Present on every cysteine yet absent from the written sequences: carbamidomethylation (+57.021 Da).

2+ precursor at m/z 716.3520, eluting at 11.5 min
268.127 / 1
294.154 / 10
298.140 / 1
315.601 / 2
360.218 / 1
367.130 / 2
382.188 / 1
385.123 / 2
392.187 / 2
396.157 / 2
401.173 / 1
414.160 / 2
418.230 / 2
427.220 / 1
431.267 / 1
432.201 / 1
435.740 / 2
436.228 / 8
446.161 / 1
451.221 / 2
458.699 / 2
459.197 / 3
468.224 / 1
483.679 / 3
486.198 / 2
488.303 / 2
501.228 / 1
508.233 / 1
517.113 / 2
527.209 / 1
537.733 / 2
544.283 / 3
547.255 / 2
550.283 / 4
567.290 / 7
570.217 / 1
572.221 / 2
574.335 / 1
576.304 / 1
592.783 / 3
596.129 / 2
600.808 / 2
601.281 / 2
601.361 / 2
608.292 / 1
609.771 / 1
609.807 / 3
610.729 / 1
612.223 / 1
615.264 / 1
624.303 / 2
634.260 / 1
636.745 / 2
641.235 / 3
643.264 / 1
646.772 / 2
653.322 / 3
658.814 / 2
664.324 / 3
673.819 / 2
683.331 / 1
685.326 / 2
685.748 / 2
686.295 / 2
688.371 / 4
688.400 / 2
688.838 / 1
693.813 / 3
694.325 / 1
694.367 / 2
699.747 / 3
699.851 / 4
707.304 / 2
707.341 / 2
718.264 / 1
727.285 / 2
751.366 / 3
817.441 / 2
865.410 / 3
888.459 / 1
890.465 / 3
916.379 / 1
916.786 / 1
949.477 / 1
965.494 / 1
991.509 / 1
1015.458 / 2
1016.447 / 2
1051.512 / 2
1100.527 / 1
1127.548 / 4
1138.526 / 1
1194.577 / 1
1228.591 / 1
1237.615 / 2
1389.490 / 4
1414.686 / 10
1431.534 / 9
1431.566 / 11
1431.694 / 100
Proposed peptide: GHVSSVNSIDFNR (prob. 90%)
Molecular formula: C60H94N20O21
Explained intensity: 41%
Cleavages seen: 7 of 12
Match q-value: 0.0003
Precursor neutral mass: 1430.689 Da
Fragment assignments:
b3	294.15
y3	436.23
b5	468.22
b6	567.29
precursor-H2O 2+	707.34
y6	751.37
y7	865.41
y9	1051.51
y10	1138.53
y11	1237.62
precursor	1431.69

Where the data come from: Taxonomy: Saccharomyces cerevisiae. Vacuoles were isolated from wild-type and vps35 deletion Saccharomyces cerevisiae grown to stationary phase and analysed by label-free proteomics. The aim was to identify retromer cargoes that accumulate in vacuoles when the retromer subunit Vps35 is missing. Recorded for this sample: strain: BY4741; material: isolated vacuoles; genotype: vps35 deletion; time: stationary phase. enzyme=trypsin. MS/MS acquired on timsTOF Pro.